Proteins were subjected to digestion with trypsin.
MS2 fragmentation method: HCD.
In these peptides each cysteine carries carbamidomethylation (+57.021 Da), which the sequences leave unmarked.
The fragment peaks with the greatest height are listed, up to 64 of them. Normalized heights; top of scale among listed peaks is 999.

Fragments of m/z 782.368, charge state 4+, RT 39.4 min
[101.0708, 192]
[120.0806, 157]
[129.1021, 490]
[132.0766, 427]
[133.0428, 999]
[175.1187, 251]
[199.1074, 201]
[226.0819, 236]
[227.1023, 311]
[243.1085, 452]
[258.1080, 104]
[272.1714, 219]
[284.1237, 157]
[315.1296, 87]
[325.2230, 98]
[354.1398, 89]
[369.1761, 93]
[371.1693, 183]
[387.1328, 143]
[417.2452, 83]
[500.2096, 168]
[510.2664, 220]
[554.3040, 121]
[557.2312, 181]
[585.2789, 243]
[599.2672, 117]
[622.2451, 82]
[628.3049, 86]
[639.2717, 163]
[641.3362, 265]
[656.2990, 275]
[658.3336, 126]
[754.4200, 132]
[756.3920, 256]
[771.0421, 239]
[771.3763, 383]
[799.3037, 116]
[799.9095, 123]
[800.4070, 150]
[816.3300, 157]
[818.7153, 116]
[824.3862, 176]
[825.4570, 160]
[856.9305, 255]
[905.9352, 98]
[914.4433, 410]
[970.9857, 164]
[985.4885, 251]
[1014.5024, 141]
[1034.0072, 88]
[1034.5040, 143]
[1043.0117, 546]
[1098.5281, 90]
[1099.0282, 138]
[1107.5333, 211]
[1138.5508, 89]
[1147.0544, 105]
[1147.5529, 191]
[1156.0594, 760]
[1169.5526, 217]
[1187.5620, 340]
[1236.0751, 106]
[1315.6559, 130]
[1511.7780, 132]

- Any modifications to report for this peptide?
  Yes. On the peptide: oxidation on W19.

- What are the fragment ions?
  Imm-Q	101.0708
Imm-C(cam)	133.0428
y1	175.1187
int PE-CO	199.1074
b2-NH3	226.0819
int PE	227.1023
b2	243.1085
int QE	258.1080
int PEG	284.1237
int QEG	315.1296
int PVK	325.2230
b3-NH3	354.1398
b3	371.1693
int CPE	387.1328
y3	417.2452
b4	500.2096
y4	554.3040
b5	557.2312
y9-H2O^2	585.2789
int PEGSID	599.2672
a6	628.3049
b6-NH3	639.2717
y5	641.3362
b6	656.2990
y10^2	658.3336
y6	754.4200
y12^2	756.3920
y20^3	771.0421
y20^3+i	771.3763
b7-NH3	799.3037
y13^2	799.9095
y13^2+i	800.4070
b7	816.3300
y21^3	824.3862
y7	825.4570
y14^2	856.9305
y15-NH3^2	905.9352
y15^2	914.4433
y16^2	970.9857
y8	985.4885
y17^2	1014.5024
y18-H2O^2	1034.0072
y18-NH3^2	1034.5040
y18^2	1043.0117
y19-H2O^2	1098.5281
y19-NH3^2	1099.0282
y19^2	1107.5333
y20-H2O^2	1147.0544
y20-NH3^2	1147.5529
y20^2	1156.0594
y9-H2O	1169.5526
y9	1187.5620
y21^2	1236.0751
y10	1315.6559
y12	1511.7780

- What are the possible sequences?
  {"NQQEGVCPEGSIDNSPVKW(+15.99)CALSHLER": "probable"}

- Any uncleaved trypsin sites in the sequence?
  The sequence shows 1: after K18.